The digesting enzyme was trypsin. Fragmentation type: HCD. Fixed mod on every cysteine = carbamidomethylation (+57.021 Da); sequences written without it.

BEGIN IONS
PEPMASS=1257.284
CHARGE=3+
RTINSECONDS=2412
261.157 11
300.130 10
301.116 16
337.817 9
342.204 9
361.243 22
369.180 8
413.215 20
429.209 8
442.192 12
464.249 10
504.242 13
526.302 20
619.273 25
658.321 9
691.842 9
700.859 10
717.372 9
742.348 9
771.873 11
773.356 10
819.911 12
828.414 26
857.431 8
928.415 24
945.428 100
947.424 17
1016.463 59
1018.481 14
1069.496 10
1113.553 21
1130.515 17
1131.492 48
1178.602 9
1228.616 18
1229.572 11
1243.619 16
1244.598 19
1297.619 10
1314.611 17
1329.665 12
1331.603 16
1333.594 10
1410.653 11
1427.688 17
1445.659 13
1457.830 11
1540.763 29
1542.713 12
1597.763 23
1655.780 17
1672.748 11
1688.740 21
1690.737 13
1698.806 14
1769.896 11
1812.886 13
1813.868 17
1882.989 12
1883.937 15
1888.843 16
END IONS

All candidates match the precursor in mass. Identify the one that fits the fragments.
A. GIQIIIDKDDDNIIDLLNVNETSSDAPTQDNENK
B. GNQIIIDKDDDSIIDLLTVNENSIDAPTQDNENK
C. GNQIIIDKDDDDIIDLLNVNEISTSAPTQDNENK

Candidate B.

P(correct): 99%
Interpreted peaks:
y2 261.157
b3 300.130
internal IID 342.204
b4 413.215
internal PTQD 442.192
y4 504.242
b5 526.302
y5 619.273
b15-NH3++ 819.911
b15++ 828.414
y8-NH3 928.415
y8 945.428
y9 1016.463
y10 1131.492
y22++ 1228.616
y11 1244.598
b12 1314.611
y24++ 1329.665
y12 1331.603
b13-NH3 1410.653
b13 1427.688
y13 1445.659
b14 1540.763
b15 1655.780
y15 1688.740
y17 1888.843